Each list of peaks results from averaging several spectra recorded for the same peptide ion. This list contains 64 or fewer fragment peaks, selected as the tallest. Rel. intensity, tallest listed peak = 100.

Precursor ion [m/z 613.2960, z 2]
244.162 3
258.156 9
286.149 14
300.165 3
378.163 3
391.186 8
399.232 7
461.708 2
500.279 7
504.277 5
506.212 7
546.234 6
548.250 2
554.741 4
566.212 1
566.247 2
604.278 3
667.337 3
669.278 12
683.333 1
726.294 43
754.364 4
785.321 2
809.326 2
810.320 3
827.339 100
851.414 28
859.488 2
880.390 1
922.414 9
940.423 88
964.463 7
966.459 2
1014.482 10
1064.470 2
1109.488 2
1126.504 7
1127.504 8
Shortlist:
  VWLTGYDESR - 99%
Elemental formula: C55H80N14O18
Share of listed intensity explained: 81%
Bonds covered: 7 of 9
Order not fixed by the main ion series: E8-R10
What each peak is: 391.186 -> y3 | 506.212 -> y4 | 669.278 -> y5 | 726.294 -> y6 | 827.339 -> y7 | 940.423 -> y8 | 1126.504 -> y9 | 286.149 -> b2 | 399.232 -> b3 | 500.279 -> b4 | 809.326 -> y7-H2O | 810.320 -> y7-NH3 | 922.414 -> y8-H2O | 461.708 -> y8-H2O²⁺ | 1109.488 -> y9-NH3 | 554.741 -> y9-H2O²⁺ | 258.156 -> a2 | 604.278 -> precursor-H2O²⁺ | 300.165 -> int. WL | 1127.504 -> y9 M+1

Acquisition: Organism of origin: Zea mays. Fragmented using CID.